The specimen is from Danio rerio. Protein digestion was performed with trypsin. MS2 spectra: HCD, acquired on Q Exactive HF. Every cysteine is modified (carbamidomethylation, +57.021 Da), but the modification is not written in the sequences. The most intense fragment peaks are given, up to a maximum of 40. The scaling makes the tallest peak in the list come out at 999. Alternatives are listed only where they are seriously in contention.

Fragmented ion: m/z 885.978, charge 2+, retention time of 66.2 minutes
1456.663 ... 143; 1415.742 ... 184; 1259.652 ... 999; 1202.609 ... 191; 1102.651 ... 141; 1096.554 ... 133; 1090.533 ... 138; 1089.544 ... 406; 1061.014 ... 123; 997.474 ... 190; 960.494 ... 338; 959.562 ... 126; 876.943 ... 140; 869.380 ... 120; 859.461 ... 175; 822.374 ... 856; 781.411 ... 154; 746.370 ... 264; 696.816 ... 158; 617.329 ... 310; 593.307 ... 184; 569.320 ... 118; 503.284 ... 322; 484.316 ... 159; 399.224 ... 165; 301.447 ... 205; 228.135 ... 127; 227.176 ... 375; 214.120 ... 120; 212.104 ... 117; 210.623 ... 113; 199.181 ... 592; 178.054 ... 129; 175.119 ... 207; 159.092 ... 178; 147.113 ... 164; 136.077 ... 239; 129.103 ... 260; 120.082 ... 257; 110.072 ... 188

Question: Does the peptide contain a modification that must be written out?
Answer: Negative.

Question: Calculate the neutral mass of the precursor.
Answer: Mass (neutral) 1769.941 Da, computed as (m/z − 1.00728) × 2.

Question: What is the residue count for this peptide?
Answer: 17 amino acid residues.

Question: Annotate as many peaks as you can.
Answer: 129.103 y1-H2O | 147.113 y1 | 199.181 a2 | 212.104 int(NP) | 214.120 int(GVG) | 227.176 b2 | 399.224 int(LEGV) | 503.284 y5 | 593.307 y11-NH3^2+ | 617.329 y6 | 746.370 y7 | 859.461 y8 | 960.494 y9 | 1089.544 y10 | 1259.652 y12 | 1415.742 y14

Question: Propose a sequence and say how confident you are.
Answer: LLEGVGLETLENPSATK (99%)

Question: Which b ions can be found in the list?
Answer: b2.

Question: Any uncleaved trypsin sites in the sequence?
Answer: It has none.